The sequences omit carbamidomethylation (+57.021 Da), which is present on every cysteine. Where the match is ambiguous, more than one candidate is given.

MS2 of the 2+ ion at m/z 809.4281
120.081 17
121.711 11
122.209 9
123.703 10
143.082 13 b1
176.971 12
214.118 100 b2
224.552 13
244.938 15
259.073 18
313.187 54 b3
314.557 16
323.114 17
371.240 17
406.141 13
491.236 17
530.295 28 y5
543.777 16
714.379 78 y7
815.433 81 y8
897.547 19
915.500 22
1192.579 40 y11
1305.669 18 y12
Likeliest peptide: [+43.0058]-VAVLDYVTPSPQGTK
P(correct): 0.85
Alternative assignments: none
Molecular formula: C72H116N18O24; Calculated monoisotopic mass: 1616.8410 Da; Precursor error: +0.4 ppm; Bond coverage: 7 of 14; Stretches of unproven order: D5-V7, P9-S10, P11-K15

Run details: Species in the dataset: Spodoptera frugiperda and Trichoplusia ni. Conditions of this sample: strain: High Five; material: cells; extract: tryptic peptides, high pH reversed-phase prefractionated; method: MaxQuant Andromeda peak list, HCD FTMS. Digestion protease: trypsin. Note that fragments of known charge are reported as if singly charged.